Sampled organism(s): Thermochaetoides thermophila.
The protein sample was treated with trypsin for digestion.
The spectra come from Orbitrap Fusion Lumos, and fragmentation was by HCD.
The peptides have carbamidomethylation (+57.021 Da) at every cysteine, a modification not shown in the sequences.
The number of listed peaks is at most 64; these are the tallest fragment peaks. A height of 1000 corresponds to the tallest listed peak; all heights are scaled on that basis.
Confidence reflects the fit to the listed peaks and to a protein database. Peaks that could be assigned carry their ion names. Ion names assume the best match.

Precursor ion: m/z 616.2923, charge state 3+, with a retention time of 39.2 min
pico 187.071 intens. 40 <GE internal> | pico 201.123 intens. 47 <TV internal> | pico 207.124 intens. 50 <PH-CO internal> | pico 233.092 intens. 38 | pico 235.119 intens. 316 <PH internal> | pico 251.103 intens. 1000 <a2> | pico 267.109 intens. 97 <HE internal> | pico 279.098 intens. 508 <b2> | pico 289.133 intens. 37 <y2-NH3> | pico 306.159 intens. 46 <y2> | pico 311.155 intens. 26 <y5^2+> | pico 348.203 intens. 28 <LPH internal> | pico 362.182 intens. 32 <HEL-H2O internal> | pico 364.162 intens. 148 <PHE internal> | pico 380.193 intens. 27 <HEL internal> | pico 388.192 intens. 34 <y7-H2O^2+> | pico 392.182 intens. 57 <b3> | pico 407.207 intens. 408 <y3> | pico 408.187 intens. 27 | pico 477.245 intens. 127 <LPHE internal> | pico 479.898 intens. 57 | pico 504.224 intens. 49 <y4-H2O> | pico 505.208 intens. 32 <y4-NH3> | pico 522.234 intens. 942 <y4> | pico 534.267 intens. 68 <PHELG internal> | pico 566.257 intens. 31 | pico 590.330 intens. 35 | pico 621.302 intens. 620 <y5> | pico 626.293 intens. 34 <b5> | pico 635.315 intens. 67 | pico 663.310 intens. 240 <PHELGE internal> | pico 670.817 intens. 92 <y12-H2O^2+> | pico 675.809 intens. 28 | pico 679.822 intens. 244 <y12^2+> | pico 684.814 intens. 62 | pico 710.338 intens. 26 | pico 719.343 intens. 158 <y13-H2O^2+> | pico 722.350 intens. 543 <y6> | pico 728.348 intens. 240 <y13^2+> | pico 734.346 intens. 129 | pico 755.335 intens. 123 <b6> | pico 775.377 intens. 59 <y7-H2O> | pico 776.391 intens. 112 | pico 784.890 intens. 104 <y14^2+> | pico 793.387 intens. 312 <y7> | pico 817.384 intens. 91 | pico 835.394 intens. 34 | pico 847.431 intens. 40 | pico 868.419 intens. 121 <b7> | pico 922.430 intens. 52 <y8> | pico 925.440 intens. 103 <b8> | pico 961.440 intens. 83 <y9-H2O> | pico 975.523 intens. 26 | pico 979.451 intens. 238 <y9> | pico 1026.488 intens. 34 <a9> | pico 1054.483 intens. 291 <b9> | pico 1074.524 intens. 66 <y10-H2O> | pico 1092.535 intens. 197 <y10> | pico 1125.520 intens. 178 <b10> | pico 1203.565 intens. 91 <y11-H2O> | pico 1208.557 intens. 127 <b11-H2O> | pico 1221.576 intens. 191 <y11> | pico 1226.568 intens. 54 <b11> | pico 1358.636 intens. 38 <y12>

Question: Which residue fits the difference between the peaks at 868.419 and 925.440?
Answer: That is a gap of 57.021, so it matches glycine (G) (residue mass 57.021).

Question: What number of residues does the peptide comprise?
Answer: Residues: 16.

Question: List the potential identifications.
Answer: DYLPHELGEATVDTMR
Certainty: 0.99

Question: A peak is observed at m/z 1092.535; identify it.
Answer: The annotation at m/z 1092.535 is y10, which stands for the last 10 residues (LGEATVDTMR), charge 1+.